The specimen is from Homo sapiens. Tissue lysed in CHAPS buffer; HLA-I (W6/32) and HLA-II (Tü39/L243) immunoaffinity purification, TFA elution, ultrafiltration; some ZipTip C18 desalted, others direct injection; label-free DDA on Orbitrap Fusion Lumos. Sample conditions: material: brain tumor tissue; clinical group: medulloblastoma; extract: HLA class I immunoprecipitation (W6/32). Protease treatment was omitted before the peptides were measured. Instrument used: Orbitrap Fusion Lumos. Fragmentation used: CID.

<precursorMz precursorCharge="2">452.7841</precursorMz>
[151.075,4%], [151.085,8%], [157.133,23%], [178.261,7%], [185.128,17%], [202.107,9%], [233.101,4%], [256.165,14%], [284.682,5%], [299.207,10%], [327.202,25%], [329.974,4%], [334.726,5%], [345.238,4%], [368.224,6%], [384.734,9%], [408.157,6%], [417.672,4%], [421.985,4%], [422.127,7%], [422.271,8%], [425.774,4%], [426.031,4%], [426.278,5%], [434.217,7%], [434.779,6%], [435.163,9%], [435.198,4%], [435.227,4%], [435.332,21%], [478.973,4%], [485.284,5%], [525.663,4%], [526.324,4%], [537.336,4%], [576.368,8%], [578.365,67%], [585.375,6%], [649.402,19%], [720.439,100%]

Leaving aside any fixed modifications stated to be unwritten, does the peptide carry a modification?
No.

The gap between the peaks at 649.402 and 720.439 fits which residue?
The distance between the peaks is 71.037, which fits the residue mass of alanine (A), 71.037.

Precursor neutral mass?
903.554 Da, where the mass equals 2 times (m/z − 1.00728).

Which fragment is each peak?
ion	m/z
y3	368.22
y5	578.37
y6	649.40
y7	720.44
b2	185.13
b3	256.17
b4	327.20
b6	537.34
a2	157.13
a4	299.21

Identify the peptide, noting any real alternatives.
#1 AIAAPILHV (confidence 99%)

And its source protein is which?
Glutathione hydrolase 5 proenzyme (GGT5, P36269), residues 516 to 524.

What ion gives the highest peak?
The signal at m/z 720.439 corresponds to y7, namely the last 7 residues (AAPILHV), charge 1+.